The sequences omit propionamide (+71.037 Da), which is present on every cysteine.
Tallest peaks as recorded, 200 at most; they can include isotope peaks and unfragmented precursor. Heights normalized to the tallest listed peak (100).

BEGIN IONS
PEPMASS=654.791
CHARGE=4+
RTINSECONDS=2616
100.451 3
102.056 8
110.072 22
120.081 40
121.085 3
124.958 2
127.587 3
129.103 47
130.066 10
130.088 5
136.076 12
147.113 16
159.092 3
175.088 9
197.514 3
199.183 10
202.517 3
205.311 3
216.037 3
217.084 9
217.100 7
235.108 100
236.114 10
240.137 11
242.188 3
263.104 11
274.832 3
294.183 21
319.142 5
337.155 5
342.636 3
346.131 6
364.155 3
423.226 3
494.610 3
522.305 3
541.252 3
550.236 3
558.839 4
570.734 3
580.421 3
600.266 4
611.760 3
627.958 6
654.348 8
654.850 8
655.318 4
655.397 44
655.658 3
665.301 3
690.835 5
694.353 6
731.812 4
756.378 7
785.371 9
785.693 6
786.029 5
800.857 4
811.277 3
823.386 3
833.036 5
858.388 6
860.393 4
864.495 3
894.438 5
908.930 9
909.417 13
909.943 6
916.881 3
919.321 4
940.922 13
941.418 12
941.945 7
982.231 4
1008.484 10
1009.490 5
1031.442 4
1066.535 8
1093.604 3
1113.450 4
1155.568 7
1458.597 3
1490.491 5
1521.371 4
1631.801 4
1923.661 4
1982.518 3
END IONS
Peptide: DFTDEKPM[Oxidation]AWSHFNAEGDVEFK (75%) / DFTDEKPMAWSH[Oxidation]FNAEGDVEFK (5%) / DFTDEKPMAW[Oxidation]SHFNAEGDVEFK (5%) / none of these (15%)
Fragment ions for the first candidate: y1 (147.113), y2 (294.183), y3 (423.226), y6 (694.353), y7 (823.386), y8 (894.438), y16(2+) (940.922), b2 (263.104), b3 (364.155), y1-H2O (129.103), y1-NH3 (130.088), a2 (235.108), int. TD (217.084), imm E (102.056), imm H (110.072), imm F (120.081), imm W (159.092), imm F M+1 (121.085), a2 M+1 (236.114), y16(2+) M+1 (941.418)

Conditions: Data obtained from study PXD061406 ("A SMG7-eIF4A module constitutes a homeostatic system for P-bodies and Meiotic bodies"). Sample species: Arabidopsis thaliana. Anti-Myc immunoprecipitation, 1D SDS-PAGE, 30 gel bands per lane, in-gel trypsin digestion, nanoLC (C18, 1-80% ACN gradient) on Orbitrap Elite, data-dependent HCD. Digested with trypsin. Acquisition: HCD on LTQ Orbitrap Elite.